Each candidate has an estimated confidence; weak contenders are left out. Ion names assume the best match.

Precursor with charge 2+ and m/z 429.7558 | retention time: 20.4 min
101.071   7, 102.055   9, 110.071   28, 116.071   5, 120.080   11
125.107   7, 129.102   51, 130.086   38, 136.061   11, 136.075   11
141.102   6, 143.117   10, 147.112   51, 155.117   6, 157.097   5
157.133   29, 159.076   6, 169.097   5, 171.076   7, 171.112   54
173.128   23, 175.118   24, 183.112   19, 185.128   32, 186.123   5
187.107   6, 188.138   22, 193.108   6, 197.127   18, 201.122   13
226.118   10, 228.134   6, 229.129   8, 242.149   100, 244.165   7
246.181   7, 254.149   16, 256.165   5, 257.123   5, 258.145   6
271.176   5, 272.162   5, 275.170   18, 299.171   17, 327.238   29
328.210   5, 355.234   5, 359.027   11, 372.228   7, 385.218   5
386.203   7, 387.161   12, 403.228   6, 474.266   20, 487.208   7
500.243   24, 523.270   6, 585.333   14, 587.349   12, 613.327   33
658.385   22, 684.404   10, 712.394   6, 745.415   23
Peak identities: 147.112 (y1), 275.170 (y3), 403.228 (y4), 474.266 (y5), 587.349 (y6), 658.385 (y7), 745.415 (y8), 201.122 (b2), 272.162 (b3), 712.394 (b8), 129.102 (y1-H2O), 130.086 (y1-NH3), 258.145 (y3-NH3), 385.218 (y4-H2O), 386.203 (y4-NH3), 183.112 (b2-H2O), 254.149 (b3-H2O), 173.128 (a2), 244.165 (a3), 684.404 (a8), 256.165 (internal-ALA), 257.123 (internal-AQG), 101.071 (Imm-Q)
Sequence: LSALAQGAK [almost certain]
Modifications: none | Elemental formula: C37H67N11O12 | Mass error: -0.0 ppm | Share of listed intensity explained: 38% | Precursor neutral mass: 857.497 Da | Order not shown by the fragments: G7-A8

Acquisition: Peptides were produced with trypsin as the protease. Data were collected with HCD fragmentation on Q Exactive.